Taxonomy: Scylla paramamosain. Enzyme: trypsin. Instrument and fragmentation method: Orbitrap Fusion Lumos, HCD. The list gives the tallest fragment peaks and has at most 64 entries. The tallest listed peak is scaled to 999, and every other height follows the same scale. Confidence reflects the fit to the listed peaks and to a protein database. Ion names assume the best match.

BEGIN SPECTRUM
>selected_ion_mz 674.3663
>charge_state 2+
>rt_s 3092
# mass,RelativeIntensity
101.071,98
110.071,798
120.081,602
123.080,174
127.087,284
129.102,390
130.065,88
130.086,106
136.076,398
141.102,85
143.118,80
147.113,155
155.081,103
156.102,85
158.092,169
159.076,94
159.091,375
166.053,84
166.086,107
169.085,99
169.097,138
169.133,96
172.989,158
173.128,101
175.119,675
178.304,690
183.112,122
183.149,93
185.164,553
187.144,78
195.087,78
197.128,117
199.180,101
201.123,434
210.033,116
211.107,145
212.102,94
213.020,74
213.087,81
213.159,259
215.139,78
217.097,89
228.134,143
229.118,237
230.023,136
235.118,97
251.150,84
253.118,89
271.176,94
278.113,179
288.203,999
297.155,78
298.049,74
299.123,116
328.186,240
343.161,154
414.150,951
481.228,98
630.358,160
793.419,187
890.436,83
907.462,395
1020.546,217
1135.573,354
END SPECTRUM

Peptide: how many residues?
Peptide length = 11 residues.

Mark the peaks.
175.119 (y1+ +R), 288.203 (y2+ +L), 630.358 (y5+ +NID), 793.419 (y6+ +Y), 907.462 (y7+ +N), 1020.546 (y8+ +I), 1135.573 (y9+ +D), 213.159 (b2+ +VL), 328.186 (b3+ +D), 158.092 (y1-NH3+), 271.176 (y2-NH3+), 890.436 (y7-NH3+), 185.164 (a2+), 343.161 (internal-DIN), 136.076 (immonium Y)

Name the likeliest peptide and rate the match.
VLDINYNIDLR [0.99]

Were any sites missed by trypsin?
Zero missed sites.

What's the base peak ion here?
The annotation at m/z 288.203 is y2+, which stands for the last 2 residues (LR), charge 1+.

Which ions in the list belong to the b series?
b2 and b3.